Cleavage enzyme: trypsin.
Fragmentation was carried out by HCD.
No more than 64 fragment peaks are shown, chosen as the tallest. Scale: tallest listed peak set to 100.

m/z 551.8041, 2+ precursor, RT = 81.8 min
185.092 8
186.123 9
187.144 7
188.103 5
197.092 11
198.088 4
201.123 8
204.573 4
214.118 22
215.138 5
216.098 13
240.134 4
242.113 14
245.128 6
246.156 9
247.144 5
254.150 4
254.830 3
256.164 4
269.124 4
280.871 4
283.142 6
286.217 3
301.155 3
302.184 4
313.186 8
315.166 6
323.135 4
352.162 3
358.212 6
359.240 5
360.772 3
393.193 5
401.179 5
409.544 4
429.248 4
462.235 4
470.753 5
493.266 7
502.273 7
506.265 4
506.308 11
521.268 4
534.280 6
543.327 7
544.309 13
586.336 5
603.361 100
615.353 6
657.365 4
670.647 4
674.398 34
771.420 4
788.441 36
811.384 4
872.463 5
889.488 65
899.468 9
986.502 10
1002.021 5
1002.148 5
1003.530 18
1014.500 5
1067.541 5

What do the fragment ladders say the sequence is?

From precursor m/z 551.8041 and charge 2+, the neutral mass comes to 1101.594 Da.

Reading the y ions from the C-terminus, with water plus a proton (19.018) as the start:
y2 246.156: +227.138 = maybe A + R, or L/I + N, or Q + V; order not shown
y3 359.240: +113.084 = L/I
y4 506.308: +147.068 = F
y5 603.361: +97.053 = P
y6 674.398: +71.037 = A
y7 788.441: +114.043 = N
y8 889.488: +101.047 = T
y9 1003.530: +114.042 = N
How far from the last y ion to MH+? 99.07 = V

From the N-terminus, the b series, with one proton (1.007) as its origin:
b2 214.118: +213.111 = maybe G + R, or N + V; order not shown
b3 315.166: +101.048 = T

Combined: VNTNAPFL<227.138>. These steps give only the mass of each gap. L is written for L/I.

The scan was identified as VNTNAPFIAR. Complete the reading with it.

AR weighs 227.138, for the gap of 227.138.
Peptide mass: 1101.593 Da (calculated).

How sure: 99%
Fragment assignments: a2 = 186.123, internal NT-CO = 188.103, b2-NH3 = 197.092, internal NT-H2O = 198.088, b2 = 214.118, internal NT = 216.098, internal PF = 245.128, y2 = 246.156, internal NAP = 283.142, y5^2+ = 302.184, b3 = 315.166, internal PFI = 358.212, y3 = 359.240, internal NTNA = 401.179, internal APFI = 429.248, y9-H2O^2+ = 493.266, y9^2+ = 502.273, y4 = 506.308, y5-NH3 = 586.336, y5 = 603.361, y6-NH3 = 657.365, y6 = 674.398, y7-NH3 = 771.420, y7 = 788.441, y8-NH3 = 872.463, y8 = 889.488, y9-NH3 = 986.502, y9 = 1003.530